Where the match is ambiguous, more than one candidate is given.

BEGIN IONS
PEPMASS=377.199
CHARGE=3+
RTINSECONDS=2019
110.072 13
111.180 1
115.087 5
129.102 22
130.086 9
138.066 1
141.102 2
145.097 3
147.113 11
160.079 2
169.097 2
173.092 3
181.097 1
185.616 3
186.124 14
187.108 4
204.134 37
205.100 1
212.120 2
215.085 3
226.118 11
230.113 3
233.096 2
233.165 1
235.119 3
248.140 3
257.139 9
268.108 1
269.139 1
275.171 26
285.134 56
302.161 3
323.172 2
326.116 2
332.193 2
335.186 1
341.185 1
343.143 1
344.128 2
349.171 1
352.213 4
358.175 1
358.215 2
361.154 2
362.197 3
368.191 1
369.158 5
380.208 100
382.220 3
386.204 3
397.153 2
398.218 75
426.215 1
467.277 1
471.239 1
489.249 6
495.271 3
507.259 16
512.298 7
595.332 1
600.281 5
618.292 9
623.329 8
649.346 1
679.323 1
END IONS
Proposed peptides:
1. HFIPQMTAGK (confidence 99%)
Chemical formula: C51H80N14O13S
Calculated monoisotopic mass: 1128.5750 Da
Share of listed intensity explained: 86%
Organism: Homo sapiens
Order not fixed by the main ion series: H1-F2, M6-T7
Explained peaks: 147.113 [y1], 204.134 [y2], 275.171 [y3], 507.259 [y5], 285.134 [b2], 398.218 [b3], 495.271 [b4], 248.140 [b4++], 623.329 [b5], 129.102 [y1-H2O], 130.086 [y1-NH3], 186.124 [y2-H2O], 187.108 [y2-NH3], 489.249 [y5-H2O], 618.292 [y6-NH3], 358.175 [y7-NH3++], 380.208 [b3-H2O], 257.139 [a2], 467.277 [a4], 595.332 [a5], 145.097 [int. TA-CO], 173.092 [int. TA], 205.100 [int. MT-CO], 215.085 [int. MT-H2O], 226.118 [int. PQ], 230.113 [int. TAG], 233.096 [int. MT], 343.143 [int. QMT-H2O], 358.215 [int. FIP], 361.154 [int. QMT], 110.072 [immonium H]

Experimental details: This sample is of Homo sapiens origin. Enzymatic digestion was performed using trypsin. Ions fragmented via HCD.